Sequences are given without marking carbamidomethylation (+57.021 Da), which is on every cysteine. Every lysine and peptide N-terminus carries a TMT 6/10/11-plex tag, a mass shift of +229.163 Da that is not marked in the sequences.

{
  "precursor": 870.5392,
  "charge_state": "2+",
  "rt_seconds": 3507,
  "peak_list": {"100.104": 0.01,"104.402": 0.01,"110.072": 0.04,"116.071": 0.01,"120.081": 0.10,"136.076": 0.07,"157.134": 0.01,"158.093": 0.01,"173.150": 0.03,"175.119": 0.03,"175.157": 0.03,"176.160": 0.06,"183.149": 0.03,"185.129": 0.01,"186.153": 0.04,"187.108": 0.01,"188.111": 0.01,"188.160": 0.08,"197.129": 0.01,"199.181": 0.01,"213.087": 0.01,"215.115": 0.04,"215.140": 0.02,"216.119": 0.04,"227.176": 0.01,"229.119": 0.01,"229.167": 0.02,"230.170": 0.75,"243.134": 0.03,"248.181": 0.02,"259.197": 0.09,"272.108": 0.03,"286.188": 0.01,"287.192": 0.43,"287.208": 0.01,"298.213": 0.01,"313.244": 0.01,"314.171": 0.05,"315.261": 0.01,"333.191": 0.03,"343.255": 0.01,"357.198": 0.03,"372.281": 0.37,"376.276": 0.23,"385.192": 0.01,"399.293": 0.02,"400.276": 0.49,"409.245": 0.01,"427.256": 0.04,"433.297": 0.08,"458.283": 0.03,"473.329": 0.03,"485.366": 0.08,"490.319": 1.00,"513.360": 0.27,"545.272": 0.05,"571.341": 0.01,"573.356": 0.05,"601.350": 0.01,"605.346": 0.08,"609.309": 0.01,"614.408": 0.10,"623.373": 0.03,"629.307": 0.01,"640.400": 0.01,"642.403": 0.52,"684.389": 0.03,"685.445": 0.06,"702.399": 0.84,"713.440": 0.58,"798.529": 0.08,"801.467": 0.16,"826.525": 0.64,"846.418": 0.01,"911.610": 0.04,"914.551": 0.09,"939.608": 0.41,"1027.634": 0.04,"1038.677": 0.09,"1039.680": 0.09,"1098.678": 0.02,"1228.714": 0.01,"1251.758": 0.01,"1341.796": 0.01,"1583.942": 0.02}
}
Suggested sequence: GIIEALLVPDGGK (99%)
Theoretical neutral mass: 1739.0599 Da
Share of listed intensity explained: 87%
Protein match: Dihydrolipoyllysine-residue succinyltransferase component of 2-oxoglutarate dehydrogenase complex, mitochondrial (Dlst, Q9D2G2)
Observed mass: 1739.064 Da
Peptide ends: one end was not made by the enzyme
Order not shown by the fragments: none
Peak annotations: int AL-CO = 157.134, int AL = 185.129, int VP = 197.129, int II-CO = 199.181, int PD = 213.087, int IE-CO = 215.140, int II = 227.176, intact tag = 230.170, int IE = 243.134, a1 = 259.197, b1 = 287.192, int ALL = 298.213, int IEA = 314.171, a2 = 372.281, y1 = 376.276, b2 = 400.276, int IIEA = 427.256, y2 = 433.297, a3 = 485.366, y3 = 490.319, b3 = 513.360, y4 = 605.346, a4 = 614.408, b4 = 642.403, y5-H2O = 684.389, a5 = 685.445, y5 = 702.399, b5 = 713.440, a6 = 798.529, y6 = 801.467, b6 = 826.525, a7 = 911.610, y7 = 914.551, b7 = 939.608, y8 = 1027.634, b8 = 1038.677, b8 isotope = 1039.680, y9 = 1098.678

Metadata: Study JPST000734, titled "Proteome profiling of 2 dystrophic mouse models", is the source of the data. The sample originates from Mus musculus. Recorded for this sample: strain: C57BL/6 background; material: tibialis anterior muscle; health: mixed: healthy and Duchenne muscular dystrophy models; multiplexed genotypes: wild type, mdx, mdx52 (3 mice each); fraction: IEF fraction 37. Proteins were subjected to digestion with trypsin. The instrument in this experiment was Q Exactive; ions were fragmented by HCD.